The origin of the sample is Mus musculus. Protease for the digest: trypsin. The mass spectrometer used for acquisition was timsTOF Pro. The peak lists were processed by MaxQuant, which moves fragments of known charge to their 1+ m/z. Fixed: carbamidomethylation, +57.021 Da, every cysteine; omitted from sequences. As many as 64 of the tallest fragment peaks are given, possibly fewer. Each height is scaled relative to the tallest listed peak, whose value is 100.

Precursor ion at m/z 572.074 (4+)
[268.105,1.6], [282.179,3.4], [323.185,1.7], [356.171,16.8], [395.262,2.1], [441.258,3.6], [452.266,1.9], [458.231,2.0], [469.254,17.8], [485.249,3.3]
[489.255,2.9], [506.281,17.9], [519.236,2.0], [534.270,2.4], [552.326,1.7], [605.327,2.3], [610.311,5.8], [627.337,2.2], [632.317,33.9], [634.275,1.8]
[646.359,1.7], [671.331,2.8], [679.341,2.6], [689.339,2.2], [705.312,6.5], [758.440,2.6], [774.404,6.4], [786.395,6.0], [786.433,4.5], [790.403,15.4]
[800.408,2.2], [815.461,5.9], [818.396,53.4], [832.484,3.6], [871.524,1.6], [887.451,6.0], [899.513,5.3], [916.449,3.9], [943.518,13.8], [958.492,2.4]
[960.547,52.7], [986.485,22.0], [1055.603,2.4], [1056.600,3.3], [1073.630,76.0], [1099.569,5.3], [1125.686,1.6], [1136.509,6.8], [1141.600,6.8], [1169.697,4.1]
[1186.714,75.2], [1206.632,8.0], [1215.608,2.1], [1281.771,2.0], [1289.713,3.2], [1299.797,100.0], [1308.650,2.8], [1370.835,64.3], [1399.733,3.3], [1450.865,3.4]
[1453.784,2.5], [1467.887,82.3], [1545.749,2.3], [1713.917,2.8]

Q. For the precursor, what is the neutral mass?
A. Take the m/z, subtract 1.00728, multiply what remains by 4, and you get 2284.267 Da.

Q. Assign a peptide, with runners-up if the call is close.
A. FHAIYWPALLLGAGLRPPHR
Reliability: 0.99

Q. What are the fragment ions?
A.
| m/z | ion |
|---|---|
| 506.281 | y_4 |
| 832.484 | y_7 |
| 452.266 | y_8++ |
| 960.547 | y_9 |
| 1073.630 | y_10 |
| 1186.714 | y_11 |
| 1299.797 | y_12 |
| 1370.835 | y_13 |
| 1467.887 | y_14 |
| 356.171 | b_3 |
| 469.254 | b_4 |
| 632.317 | b_5 |
| 818.396 | b_6 |
| 458.231 | b_7++ |
| 986.485 | b_8 |
| 1099.569 | b_9 |
| 1453.784 | b_13 |
| 489.255 | y_4-NH3 |
| 323.185 | y_5-NH3++ |
| 758.440 | y_6-NH3 |
| 815.461 | y_7-NH3 |
| 943.518 | y_9-NH3 |
| 1056.600 | y_10-NH3 |
| 1169.697 | y_11-NH3 |
| 1450.865 | y_14-NH3 |
| 441.258 | a_4 |
| 790.403 | a_6 |
| 958.492 | a_8 |
| 282.179 | internal PAL |
| 395.262 | internal PALL |
| 485.249 | internal HAIY |
| 534.270 | internal AIYW |

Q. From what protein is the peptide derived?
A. Methionine--tRNA ligase, mitochondrial (Mars2, Q499X9), residues 308 to 327.

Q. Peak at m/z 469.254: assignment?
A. Peak at m/z 469.254, assigned b_4: the first 4 residues (FHAI), charge 1+.

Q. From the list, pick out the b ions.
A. b3, b4, b5, b6, b7, b8, b9 and b13.

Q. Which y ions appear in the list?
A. y4, y7, y8, y9, y10, y11, y12, y13 and y14.